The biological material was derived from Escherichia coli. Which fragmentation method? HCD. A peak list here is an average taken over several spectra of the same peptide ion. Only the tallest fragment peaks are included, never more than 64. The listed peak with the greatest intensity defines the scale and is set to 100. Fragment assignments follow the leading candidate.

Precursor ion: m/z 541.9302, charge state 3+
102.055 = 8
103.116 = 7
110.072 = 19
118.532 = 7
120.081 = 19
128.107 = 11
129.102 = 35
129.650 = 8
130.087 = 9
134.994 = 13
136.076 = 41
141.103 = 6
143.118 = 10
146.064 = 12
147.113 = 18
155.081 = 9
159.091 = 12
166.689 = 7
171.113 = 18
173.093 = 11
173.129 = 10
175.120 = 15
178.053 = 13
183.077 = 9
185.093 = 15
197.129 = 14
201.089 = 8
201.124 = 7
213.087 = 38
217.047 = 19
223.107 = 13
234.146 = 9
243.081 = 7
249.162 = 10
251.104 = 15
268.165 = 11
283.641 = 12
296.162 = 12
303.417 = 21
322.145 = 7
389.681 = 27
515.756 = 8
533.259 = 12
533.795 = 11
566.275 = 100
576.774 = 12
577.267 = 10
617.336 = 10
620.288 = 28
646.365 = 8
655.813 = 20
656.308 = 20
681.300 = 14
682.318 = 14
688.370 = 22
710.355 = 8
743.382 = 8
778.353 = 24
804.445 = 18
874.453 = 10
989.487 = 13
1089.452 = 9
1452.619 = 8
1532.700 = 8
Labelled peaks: 136.08 -> imm. Y; 129.10 -> y1-H2O; 620.29 -> y10²⁺; 688.37 -> y6; 656.31 -> y11²⁺ M+1; 655.81 -> y11²⁺; 147.11 -> y1; 989.49 -> y8; 576.77 -> y9²⁺; 159.09 -> imm. W; 296.16 -> b3-H2O; 173.09 -> a2; 874.45 -> y7; 617.34 -> y5; 577.27 -> y9²⁺ M+1; 130.09 -> y1-NH3; 183.08 -> b2-H2O; 102.06 -> a1; 201.09 -> b2; 322.15 -> internal ASY
Putative peptide: EAIASYDWAENARK (99%)
Modifications: none
Chemical formula: C71H106N20O24
Explained intensity: 33%
Bond coverage: 9 of 13
Protein: Phospholipase A1 (pldA, P0A921)
Residues: 71-84
Taxon: Escherichia coli